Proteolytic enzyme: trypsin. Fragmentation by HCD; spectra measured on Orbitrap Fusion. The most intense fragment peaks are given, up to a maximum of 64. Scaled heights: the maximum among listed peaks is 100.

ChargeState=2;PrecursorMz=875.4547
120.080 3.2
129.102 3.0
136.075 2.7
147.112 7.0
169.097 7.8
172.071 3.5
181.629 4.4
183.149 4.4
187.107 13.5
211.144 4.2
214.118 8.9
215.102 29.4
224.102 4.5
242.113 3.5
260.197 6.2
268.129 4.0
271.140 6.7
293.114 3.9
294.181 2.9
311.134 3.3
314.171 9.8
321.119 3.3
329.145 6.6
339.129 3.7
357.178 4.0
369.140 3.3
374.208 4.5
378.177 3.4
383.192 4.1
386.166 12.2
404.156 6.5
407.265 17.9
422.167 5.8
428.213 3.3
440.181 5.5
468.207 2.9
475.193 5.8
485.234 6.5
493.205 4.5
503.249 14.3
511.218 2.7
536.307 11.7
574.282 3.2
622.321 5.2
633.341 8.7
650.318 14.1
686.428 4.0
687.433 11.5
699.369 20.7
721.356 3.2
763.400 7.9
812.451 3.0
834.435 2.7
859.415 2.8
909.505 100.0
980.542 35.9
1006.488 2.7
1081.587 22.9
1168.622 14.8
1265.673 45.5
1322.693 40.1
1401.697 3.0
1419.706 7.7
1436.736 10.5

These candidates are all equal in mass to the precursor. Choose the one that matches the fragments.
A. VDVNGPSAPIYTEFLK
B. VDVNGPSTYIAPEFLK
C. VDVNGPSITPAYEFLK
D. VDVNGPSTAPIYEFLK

D = VDVNGPSTAPIYEFLK.

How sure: high, 99%
Assigned peaks: 147.112 (y1), 260.197 (y2), 407.265 (y3), 536.307 (y4), 699.369 (y5), 812.451 (y6), 909.505 (y7), 980.542 (y8), 1081.587 (y9), 1168.622 (y10), 1265.673 (y11), 633.341 (y11++), 1322.693 (y12), 1436.736 (y13), 215.102 (b2), 314.171 (b3), 428.213 (b4), 485.234 (b5), 129.102 (y1-H2O), 1419.706 (y13-NH3), 468.207 (b5-NH3), 187.107 (a2), 169.097 (internal AP), 172.071 (internal NG), 183.149 (internal PI-CO), 211.144 (internal PI), 214.118 (internal VN), 224.102 (internal GPS-H2O), 242.113 (internal GPS), 271.140 (internal VNG), 293.114 (internal YE), 329.145 (internal DVN), 357.178 (internal PSTA), 374.208 (internal PIY), 386.166 (internal DVNG), 422.167 (internal YEF-H2O), 440.181 (internal YEF), 503.249 (internal PIYE), 650.318 (internal PIYEF), 763.400 (internal PIYEFL), 120.080 (F immonium), 136.075 (Y immonium)